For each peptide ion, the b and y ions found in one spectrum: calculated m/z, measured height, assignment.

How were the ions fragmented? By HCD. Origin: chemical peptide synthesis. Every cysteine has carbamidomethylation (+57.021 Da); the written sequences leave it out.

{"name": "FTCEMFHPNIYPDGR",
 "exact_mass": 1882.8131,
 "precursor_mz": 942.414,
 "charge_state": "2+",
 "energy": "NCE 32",
 "mzs": [175.12, 232.14, 249.12, 409.15, 444.22, 534.76, 538.20, 607.28, 669.24, 816.31, 818.36, 834.41, 931.46, 953.36, 1068.52, 1164.46, 1215.59, 1277.54, 1346.63, 1440.61, 1652.69],
 "intensities": [0.040, 0.440, 0.030, 0.040, 0.210, 0.040, 0.080, 0.150, 0.060, 0.050, 0.040, 0.060, 1.000, 0.190, 0.220, 0.040, 0.140, 0.050, 0.090, 0.060, 0.070],
 "assignment": ["y1", "y2", "b2", "b3", "y4", "y9++", "b4", "y5", "b5", "b6", "y13++", "y7", "y8", "b7", "y9", "b9", "y10", "b10", "y11", "b11", "b13"]}

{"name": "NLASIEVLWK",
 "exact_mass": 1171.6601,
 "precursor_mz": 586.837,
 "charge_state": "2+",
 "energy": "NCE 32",
 "mzs": [147.11, 228.13, 299.17, 333.19, 386.20, 446.28, 545.34, 674.39, 787.47, 874.50, 945.54],
 "intensities": [0.120, 0.650, 0.270, 0.320, 0.030, 0.180, 0.140, 0.180, 0.130, 0.570, 1.000],
 "assignment": ["y1", "b2", "b3", "y2", "b4", "y3", "y4", "y5", "y6", "y7", "y8"]}

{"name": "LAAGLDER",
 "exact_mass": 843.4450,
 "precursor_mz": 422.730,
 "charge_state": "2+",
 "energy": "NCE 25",
 "mzs": [175.12, 185.13, 256.17, 304.16, 313.19, 330.67, 366.19, 419.19, 532.27, 589.29, 660.33, 731.37],
 "intensities": [0.020, 0.380, 0.040, 0.140, 0.020, 0.050, 0.010, 0.070, 0.050, 0.280, 1.000, 0.340],
 "assignment": ["y1", "b2", "b3", "y2", "b4", "y6++", "y7++", "y3", "y4", "y5", "y6", "y7"]}

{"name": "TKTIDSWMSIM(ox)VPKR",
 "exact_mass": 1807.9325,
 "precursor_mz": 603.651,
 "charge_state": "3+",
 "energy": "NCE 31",
 "mzs": [175.12, 200.64, 230.15, 250.17, 303.21, 323.69, 331.20, 380.23, 400.27, 416.71, 423.75, 444.28, 489.27, 499.34, 525.75, 559.31, 582.29, 625.82, 646.37, 683.34, 739.88, 759.45, 790.40, 817.92, 832.42, 846.49, 977.53, 1050.49, 1163.61, 1365.67],
 "intensities": [0.459, 0.061, 0.653, 0.041, 0.031, 0.031, 0.153, 0.031, 1.000, 0.031, 0.071, 0.071, 0.092, 0.490, 0.020, 0.122, 0.112, 0.133, 0.286, 0.214, 0.173, 0.122, 0.388, 0.051, 0.133, 0.204, 0.224, 0.041, 0.051, 0.061],
 "assignment": ["y1", "y3++", "b2", "y4++", "y2", "y5++", "b3", "y6++", "y3", "b7++", "y7++", "b4", "y8++", "y4", "b9++", "b5", "b10++", "y10++", "y5", "y11++", "y12++", "y6", "y13++", "b14++", "b7", "y7", "y8", "b9", "y9", "y11"]}

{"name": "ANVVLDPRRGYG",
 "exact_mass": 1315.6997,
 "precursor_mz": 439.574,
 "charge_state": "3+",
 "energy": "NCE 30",
 "mzs": [186.09, 285.16, 353.19, 384.22, 467.25, 516.78, 566.32, 623.34],
 "intensities": [0.140, 0.050, 1.000, 0.010, 0.110, 0.200, 0.220, 0.070],
 "assignment": ["b2", "b3", "y6++", "b4", "y8++", "y9++", "y10++", "y11++"]}

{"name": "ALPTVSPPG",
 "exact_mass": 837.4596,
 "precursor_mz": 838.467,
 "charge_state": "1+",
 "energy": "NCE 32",
 "mzs": [173.09, 185.13, 270.14, 282.18, 357.18, 383.23, 456.25, 569.33, 654.35],
 "intensities": [0.160, 0.010, 1.000, 0.010, 0.130, 0.020, 0.030, 0.030, 0.060],
 "assignment": ["y2", "b2", "y3", "b3", "y4", "b4", "y5", "b6", "y7"]}

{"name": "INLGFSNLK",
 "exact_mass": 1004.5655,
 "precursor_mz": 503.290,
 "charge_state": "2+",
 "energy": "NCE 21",
 "mzs": [147.11, 228.13, 260.20, 341.22, 374.24, 389.73, 398.24, 446.75, 461.27, 545.31, 608.34, 665.36, 778.45, 892.49],
 "intensities": [0.030, 1.000, 0.020, 0.210, 0.020, 0.070, 0.030, 0.060, 0.170, 0.010, 0.210, 0.730, 0.740, 0.250],
 "assignment": ["y1", "b2", "y2", "b3", "y3", "y7++", "b4", "y8++", "y4", "b5", "y5", "y6", "y7", "y8"]}

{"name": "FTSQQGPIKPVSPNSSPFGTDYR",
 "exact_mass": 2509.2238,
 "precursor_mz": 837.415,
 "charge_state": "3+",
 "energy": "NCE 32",
 "mzs": [175.12, 249.12, 338.18, 428.20, 453.21, 464.21, 471.72, 554.26, 592.27, 611.28, 620.78, 649.29, 664.30, 746.35, 758.35, 762.36, 826.41, 855.40, 859.43, 931.48, 942.43, 959.99, 987.53, 1024.02, 1029.46, 1088.05, 1131.56, 1143.51, 1182.08, 1183.65, 1240.56, 1270.68, 1327.59, 1426.66, 1523.71, 1651.81],
 "intensities": [0.060, 0.210, 0.750, 0.200, 0.030, 0.060, 0.030, 0.030, 0.080, 0.210, 0.150, 0.040, 0.050, 0.010, 0.170, 0.050, 0.140, 1.000, 0.050, 0.040, 0.210, 0.140, 0.030, 0.030, 0.220, 0.020, 0.080, 0.090, 0.020, 0.040, 0.240, 0.070, 0.120, 0.020, 0.320, 0.010],
 "assignment": ["y1", "b2", "y2", "y7++", "y3", "b4", "y8++", "y4", "b5", "y5", "y11++", "b6", "y12++", "b7", "y6", "y14++", "y15++", "y7", "b8", "y17++", "y8", "y18++", "b9", "y19++", "y9", "y20++", "y21++", "y10", "y22++", "b11", "y11", "b12", "y12", "y13", "y14", "y15"]}

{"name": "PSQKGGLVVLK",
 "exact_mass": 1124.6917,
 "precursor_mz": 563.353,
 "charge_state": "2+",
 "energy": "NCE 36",
 "mzs": [147.11, 185.09, 260.20, 313.15, 334.69, 359.27, 384.22, 407.28, 433.76, 441.25, 458.33, 498.27, 514.83, 555.29, 571.42, 628.44, 668.37, 685.46, 767.44, 813.56, 866.51, 941.61, 979.59, 1028.65],
 "intensities": [1.000, 0.280, 0.820, 0.190, 0.030, 0.370, 0.220, 0.070, 0.040, 0.150, 0.130, 0.040, 0.270, 0.070, 0.030, 0.090, 0.320, 0.910, 0.740, 0.590, 0.380, 0.100, 0.030, 0.230],
 "assignment": ["y1", "b2", "y2", "b3", "b7++", "y3", "b8++", "y8++", "b9++", "b4", "y4", "b5", "y10++", "b6", "y5", "y6", "b7", "y7", "b8", "y8", "b9", "y9", "b10", "y10"]}

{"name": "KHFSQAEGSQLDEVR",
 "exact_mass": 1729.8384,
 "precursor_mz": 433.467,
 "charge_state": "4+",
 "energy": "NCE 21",
 "mzs": [175.12, 259.63, 266.16, 274.19, 316.17, 324.82, 403.23, 413.23, 414.70, 443.21, 486.73, 518.26, 550.76, 552.27, 607.30, 628.32, 631.34, 664.82, 699.36, 828.40, 885.42, 972.45],
 "intensities": [0.050, 0.060, 0.030, 0.180, 0.070, 0.020, 0.310, 0.030, 0.030, 0.130, 0.360, 1.000, 0.560, 0.020, 0.040, 0.020, 0.300, 0.030, 0.020, 0.030, 0.020, 0.030],
 "assignment": ["y1", "y4++", "b2", "y2", "y5++", "b9+++", "y3", "b3", "b7++", "b8++", "b9++", "y4", "b10++", "y10++", "b11++", "b5", "y5", "b12++", "b6", "b7", "b8", "b9"]}

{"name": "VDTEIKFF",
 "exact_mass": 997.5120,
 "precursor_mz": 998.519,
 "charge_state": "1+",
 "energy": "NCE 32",
 "mzs": [166.09, 215.10, 313.15, 316.15, 441.25, 445.19, 554.33, 558.28, 683.38, 686.37, 784.42, 833.44],
 "intensities": [0.020, 0.240, 0.140, 0.400, 0.540, 1.000, 0.090, 0.220, 0.010, 0.030, 0.030, 0.280],
 "assignment": ["y1", "b2", "y2", "b3", "y3", "b4", "y4", "b5", "y5", "b6", "y6", "b7"]}

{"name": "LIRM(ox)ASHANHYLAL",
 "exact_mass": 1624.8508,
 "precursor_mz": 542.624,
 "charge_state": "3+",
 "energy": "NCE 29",
 "mzs": [132.10, 203.14, 316.22, 413.22, 448.74, 505.76, 574.29, 655.82, 688.38, 712.37, 747.89, 756.89, 1010.52],
 "intensities": [0.160, 0.190, 0.020, 0.030, 0.010, 0.060, 1.000, 0.480, 0.020, 0.210, 0.160, 0.020, 0.030],
 "assignment": ["y1", "y2", "y3", "b7++", "b8++", "b9++", "b10++", "b11++", "b6", "b12++", "b13++", "y13++", "b9"]}

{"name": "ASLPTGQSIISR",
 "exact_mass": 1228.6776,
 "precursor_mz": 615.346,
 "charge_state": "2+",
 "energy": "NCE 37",
 "mzs": [159.08, 175.12, 262.15, 375.24, 479.77, 488.32, 536.31, 575.35, 703.41, 760.43, 861.48, 958.53, 1071.62],
 "intensities": [0.070, 0.080, 0.090, 0.090, 0.330, 0.070, 0.020, 0.230, 0.090, 0.590, 0.600, 1.000, 0.020],
 "assignment": ["b2", "y1", "y2", "y3", "y9++", "y4", "y10++", "y5", "y6", "y7", "y8", "y9", "y10"]}